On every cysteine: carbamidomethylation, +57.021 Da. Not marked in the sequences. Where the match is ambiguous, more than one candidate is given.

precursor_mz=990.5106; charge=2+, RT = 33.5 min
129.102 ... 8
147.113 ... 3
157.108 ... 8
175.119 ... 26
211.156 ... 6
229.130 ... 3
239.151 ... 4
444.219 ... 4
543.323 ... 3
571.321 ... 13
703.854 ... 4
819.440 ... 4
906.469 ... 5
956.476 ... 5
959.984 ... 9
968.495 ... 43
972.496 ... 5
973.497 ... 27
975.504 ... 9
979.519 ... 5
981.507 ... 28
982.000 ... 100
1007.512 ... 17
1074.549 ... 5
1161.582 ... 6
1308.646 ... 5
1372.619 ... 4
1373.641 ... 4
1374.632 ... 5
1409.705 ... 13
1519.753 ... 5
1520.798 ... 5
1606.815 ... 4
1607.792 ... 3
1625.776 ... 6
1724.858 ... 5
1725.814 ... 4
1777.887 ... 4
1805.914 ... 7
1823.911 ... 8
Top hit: RVISESFSTPSNTLSQAR - very strong
Modified residues: none
Elemental formula: C83H138N26O30
Calculated monoisotopic mass: 1979.0072 Da
Precursor mass error: -0.3 ppm
Bonds covered: 10 of 17
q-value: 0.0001
Neutral mass: 1979.007 Da
Stretches of unproven order: I3-S6, P10-T13, Q16-A17
Fragment annotation:
129.102 ... 8 <unknown>
147.113 ... 3 <unknown>
157.108 ... 8 <y1-H2O+>
175.119 ... 26 <y1+>
211.156 ... 6 <unknown>
229.130 ... 3 <y2-NH3+>
239.151 ... 4 <b2-NH3+>
444.219 ... 4 <y4-NH3+>
543.323 ... 3 <unknown>
571.321 ... 13 <unknown>
703.854 ... 4 <b13++>
819.440 ... 4 <b7+>
906.469 ... 5 <b8+>
956.476 ... 5 <y9-NH3+>
959.984 ... 9 <unknown>
968.495 ... 43 <unknown>
972.496 ... 5 <unknown>
973.497 ... 27 <y9+>
975.504 ... 9 <unknown>
979.519 ... 5 <a9+>
981.507 ... 28 <prec-H2O++>
982.000 ... 100 <prec-NH3++>
1007.512 ... 17 <b9+>
1074.549 ... 5 <y10+>
1161.582 ... 6 <y11+>
1308.646 ... 5 <y12+>
1372.619 ... 4 <unknown>
1373.641 ... 4 <unknown>
1374.632 ... 5 <unknown>
1409.705 ... 13 <unknown>
1519.753 ... 5 <b14+>
1520.798 ... 5 <unknown>
1606.815 ... 4 <b15+>
1607.792 ... 3 <unknown>
1625.776 ... 6 <unknown>
1724.858 ... 5 <y16+>
1725.814 ... 4 <unknown>
1777.887 ... 4 <unknown>
1805.914 ... 7 <b17+>
1823.911 ... 8 <y17+>

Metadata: Sample conditions: organism: Metallosphaera javensis; material: whole cells; treatment: none (host monoculture). Proteolysis: trypsin. Acquisition details: instrument Orbitrap Exploris 480, fragmentation HCD.